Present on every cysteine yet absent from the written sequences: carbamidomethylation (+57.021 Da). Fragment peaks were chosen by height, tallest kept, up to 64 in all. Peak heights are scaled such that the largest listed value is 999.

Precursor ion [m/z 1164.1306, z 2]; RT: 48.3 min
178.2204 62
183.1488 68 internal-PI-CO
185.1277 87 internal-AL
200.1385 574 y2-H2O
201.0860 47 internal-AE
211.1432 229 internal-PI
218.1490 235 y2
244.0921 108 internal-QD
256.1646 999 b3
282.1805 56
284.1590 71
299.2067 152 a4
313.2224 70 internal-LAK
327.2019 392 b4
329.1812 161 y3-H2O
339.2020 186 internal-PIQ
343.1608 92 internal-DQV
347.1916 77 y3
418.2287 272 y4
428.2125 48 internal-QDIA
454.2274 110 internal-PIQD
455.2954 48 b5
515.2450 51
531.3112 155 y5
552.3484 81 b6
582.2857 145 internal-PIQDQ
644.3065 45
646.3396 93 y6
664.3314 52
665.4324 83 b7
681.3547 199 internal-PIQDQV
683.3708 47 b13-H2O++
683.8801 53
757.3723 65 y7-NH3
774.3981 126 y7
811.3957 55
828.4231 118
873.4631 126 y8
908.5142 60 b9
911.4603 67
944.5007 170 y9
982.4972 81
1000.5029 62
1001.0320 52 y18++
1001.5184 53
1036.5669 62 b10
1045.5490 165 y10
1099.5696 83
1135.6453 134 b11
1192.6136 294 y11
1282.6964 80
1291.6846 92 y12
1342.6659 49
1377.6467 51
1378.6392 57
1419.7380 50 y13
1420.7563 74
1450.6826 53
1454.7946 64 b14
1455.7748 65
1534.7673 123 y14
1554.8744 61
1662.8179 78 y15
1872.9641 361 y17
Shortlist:
1. AALAKPIQDQVFTAVQDIAEAK | confident
Monoisotopic mass: 2326.2533 Da | Precursor error: -2.8 ppm | Intensity explained: 83% | Neutral mass: 2326.247 Da

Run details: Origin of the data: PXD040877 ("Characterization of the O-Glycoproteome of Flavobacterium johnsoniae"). The sample was taken from Flavobacterium johnsoniae UW101. Sample conditions: strain: UW101; extract: SDS-PAGE gel bands, trypsin digest. For digestion, trypsin was used. Spectrometer: Orbitrap Fusion Lumos.